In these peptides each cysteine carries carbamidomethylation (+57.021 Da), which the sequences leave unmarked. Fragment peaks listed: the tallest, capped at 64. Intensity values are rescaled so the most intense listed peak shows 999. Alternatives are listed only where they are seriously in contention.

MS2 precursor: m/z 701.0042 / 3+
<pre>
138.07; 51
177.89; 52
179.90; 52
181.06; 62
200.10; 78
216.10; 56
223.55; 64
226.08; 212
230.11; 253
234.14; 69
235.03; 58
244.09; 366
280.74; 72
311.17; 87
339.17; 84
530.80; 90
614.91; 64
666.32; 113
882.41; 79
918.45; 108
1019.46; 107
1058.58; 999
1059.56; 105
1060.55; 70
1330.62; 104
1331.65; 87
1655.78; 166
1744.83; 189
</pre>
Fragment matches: 244.09 b2, 226.08 b2-H2O, 1744.83 y16, 1655.78 y15-H2O, 1019.46 y9, 339.17 b3-H2O, 234.14 y2, 216.10 a2
Proposed sequence: ENIAQNTPTLHNSMSQTSK (90%)
Mass error: +0.1 ppm | Organism: Trichoplusia ni | Precursor neutral mass: 2099.991 Da | Stretches of unproven order: E1-N2, A4-L10, H11-T17, S18-K19

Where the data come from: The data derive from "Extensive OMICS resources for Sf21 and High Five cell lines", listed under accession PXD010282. The study's record names Spodoptera frugiperda and Trichoplusia ni. Conditions of this sample: strain: High Five; material: cells; extract: tryptic peptides, high pH reversed-phase prefractionated; method: MaxQuant Andromeda peak list, HCD FTMS. Enzyme used for proteolysis: trypsin. Fragment m/z values are singly charged equivalents where a charge could be assigned, and as recorded otherwise.